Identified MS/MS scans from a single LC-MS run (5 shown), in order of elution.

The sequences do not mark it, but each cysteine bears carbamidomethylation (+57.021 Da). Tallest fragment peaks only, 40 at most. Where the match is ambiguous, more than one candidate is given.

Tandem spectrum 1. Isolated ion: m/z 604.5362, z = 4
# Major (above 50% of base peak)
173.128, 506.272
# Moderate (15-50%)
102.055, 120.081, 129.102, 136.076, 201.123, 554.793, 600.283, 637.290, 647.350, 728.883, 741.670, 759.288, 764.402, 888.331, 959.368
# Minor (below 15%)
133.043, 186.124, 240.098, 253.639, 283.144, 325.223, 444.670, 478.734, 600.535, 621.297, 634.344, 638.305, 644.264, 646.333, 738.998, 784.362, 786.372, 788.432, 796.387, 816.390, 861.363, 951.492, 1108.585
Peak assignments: 506.272: y4 | 253.639: y4²⁺ | 621.297: y5 | 784.362: y6 | 1108.585: y9 | 554.793: y9²⁺ | 647.350: y11²⁺ | 728.883: y12²⁺ | 764.402: y13²⁺ | 644.264: b5 | 759.288: b6 | 888.331: b7 | 444.670: b7²⁺ | 959.368: b8 | 816.390: b14²⁺ | 637.290: b16³⁺ | 600.283: parent-NH3⁴⁺ | 186.124: internal-GK | 325.223: internal-KPV | 102.055: immonium E | 120.081: immonium F | 136.076: immonium Y | 600.535: parent-NH3⁴⁺+i
Rank 1: QRDEDDEAYGKPVKYDPSFR (fairly confident, 90%)
Modifications: none
Elemental formula: C105H155N29O37
Protein's organism: Homo sapiens
Residues the ladder does not order: Q1-D5, G10-K11, P12-K14, P17-R20

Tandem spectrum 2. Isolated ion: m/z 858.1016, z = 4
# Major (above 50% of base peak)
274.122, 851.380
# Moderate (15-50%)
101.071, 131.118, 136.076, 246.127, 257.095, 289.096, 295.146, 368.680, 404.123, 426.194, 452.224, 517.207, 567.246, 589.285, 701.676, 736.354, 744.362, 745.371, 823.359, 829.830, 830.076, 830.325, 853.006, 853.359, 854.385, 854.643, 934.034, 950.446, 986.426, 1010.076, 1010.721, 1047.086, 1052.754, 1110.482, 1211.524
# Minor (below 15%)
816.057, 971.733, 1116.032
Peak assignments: 452.224: y4 | 589.285: y5 | 295.146: y5²⁺ | 736.354: y6 | 368.680: y6²⁺ | 246.127: y6³⁺ | 851.380: y7 | 426.194: y7²⁺ | 950.446: y8 | 1110.482: y9 | 1211.524: y10 | 934.034: y24³⁺ | 971.733: y25³⁺ | 1010.076: y26³⁺ | 1052.754: y27³⁺ | 829.830: y28⁴⁺ | 274.122: b2 | 517.207: b4 | 289.096: internal-CQ | 404.123: internal-CQD | 101.071: immonium Q | 136.076: immonium Y | 830.076: y28⁴⁺+i | 830.325: y28⁴⁺+2i
Rank 1: LCQDIDECESGAHQCSEAQTCVN[+0.9840]FHGGYR (fairly confident, 90%)
Modifications: deamidation on N23
Elemental formula: C137H205N43O53S4
Protein's organism: Homo sapiens
Residues the ladder does not order: D6-Q19, G26-R29

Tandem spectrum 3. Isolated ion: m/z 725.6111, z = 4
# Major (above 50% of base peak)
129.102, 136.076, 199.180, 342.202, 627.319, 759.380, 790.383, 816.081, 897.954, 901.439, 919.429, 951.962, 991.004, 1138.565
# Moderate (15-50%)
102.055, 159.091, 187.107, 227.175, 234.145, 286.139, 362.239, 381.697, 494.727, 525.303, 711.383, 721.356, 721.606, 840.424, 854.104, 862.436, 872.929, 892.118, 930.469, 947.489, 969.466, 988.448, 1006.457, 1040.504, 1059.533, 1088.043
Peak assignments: 234.145: y2 | 362.239: y3 | 525.303: y4 | 711.383: y5 | 840.424: y6 | 969.466: y7 | 1040.504: y8 | 862.436: y14²⁺ | 897.954: y15²⁺ | 947.489: y16²⁺ | 991.004: y17²⁺ | 627.319: b5 | 790.383: b6 | 919.429: b7 | 1006.457: b8 | 930.469: b16²⁺ | 129.102: y1-H2O | 988.448: b8-H2O | 494.727: b8-H2O²⁺ | 187.107: a2 | 721.356: parent-NH3⁴⁺ | 102.055: immonium E | 136.076: immonium Y | 159.091: immonium W | 721.606: parent-NH3⁴⁺+i
Rank 1: DVRQQYESVAAKNLQEAEEWYKSK (confident, 99%)
Modifications: none
Elemental formula: C127H195N35O43
Protein's organism: Homo sapiens
Residues the ladder does not order: D1-Q5, A11-E16, S23-K24

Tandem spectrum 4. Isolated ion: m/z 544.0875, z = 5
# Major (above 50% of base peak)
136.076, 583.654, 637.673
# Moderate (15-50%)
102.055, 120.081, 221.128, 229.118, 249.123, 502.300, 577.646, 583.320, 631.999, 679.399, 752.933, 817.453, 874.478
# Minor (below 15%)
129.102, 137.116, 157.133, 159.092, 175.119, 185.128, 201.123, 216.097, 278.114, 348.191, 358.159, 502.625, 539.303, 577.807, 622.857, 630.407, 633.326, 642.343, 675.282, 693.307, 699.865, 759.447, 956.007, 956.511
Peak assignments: 175.119: y1 | 630.407: y5 | 759.447: y6 | 622.857: y10²⁺ | 679.399: y11²⁺ | 752.933: y12²⁺ | 817.453: y13²⁺ | 874.478: y14²⁺ | 583.320: y14³⁺ | 956.007: y15²⁺ | 637.673: y15³⁺ | 249.123: b2 | 348.191: b3 | 693.307: b6 | 221.128: a2 | 201.123: internal-SI | 229.118: internal-VE | 278.114: internal-YN | 358.159: internal-VEE | 102.055: immonium E | 120.081: immonium F | 136.076: immonium Y | 583.654: y14³⁺+i | 956.511: y15²⁺+i
Rank 1: TFVEESIYNEFLERTVEKAKQR (confident, 99%)
Modifications: none
Elemental formula: C121H190N32O39
Protein's organism: Homo sapiens
Residues the ladder does not order: T1-F2, E4-S6, E13-V16, K18-Q21

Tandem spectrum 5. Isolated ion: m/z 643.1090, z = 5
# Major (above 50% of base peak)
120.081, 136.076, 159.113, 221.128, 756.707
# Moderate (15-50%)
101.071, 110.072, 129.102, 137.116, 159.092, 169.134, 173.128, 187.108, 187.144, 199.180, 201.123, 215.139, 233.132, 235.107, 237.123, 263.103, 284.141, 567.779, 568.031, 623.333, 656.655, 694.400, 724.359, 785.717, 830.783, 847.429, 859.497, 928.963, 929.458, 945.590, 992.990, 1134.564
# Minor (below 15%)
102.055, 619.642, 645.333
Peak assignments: 847.429: y14²⁺ | 928.963: y15²⁺ | 619.642: y15³⁺ | 992.990: y16²⁺ | 724.359: y17³⁺ | 1134.564: y18²⁺ | 756.707: y18³⁺ | 785.717: y19³⁺ | 187.108: b2 | 159.113: a2 | 235.107: internal-DF-CO | 263.103: internal-DF | 284.141: internal-PW | 101.071: immonium Q | 102.055: immonium E | 110.072: immonium H | 120.081: immonium F | 136.076: immonium Y | 159.092: immonium W | 929.458: y15²⁺+i
Rank 1: SVDFGSTYSPWQYFAHSKVDCLKEFGR (fairly confident, 90%)
Modifications: only the fixed ones
Elemental formula: C147H207N37O43S
Protein's organism: Homo sapiens
Residues the ladder does not order: S1-V2, D3-Y8, F14-R27

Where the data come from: In terms of species, the sample is from Homo sapiens. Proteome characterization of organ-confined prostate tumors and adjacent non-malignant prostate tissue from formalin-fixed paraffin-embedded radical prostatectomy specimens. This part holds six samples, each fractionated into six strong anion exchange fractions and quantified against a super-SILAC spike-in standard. Digestion protease: trypsin. The peptide ions were fragmented by HCD.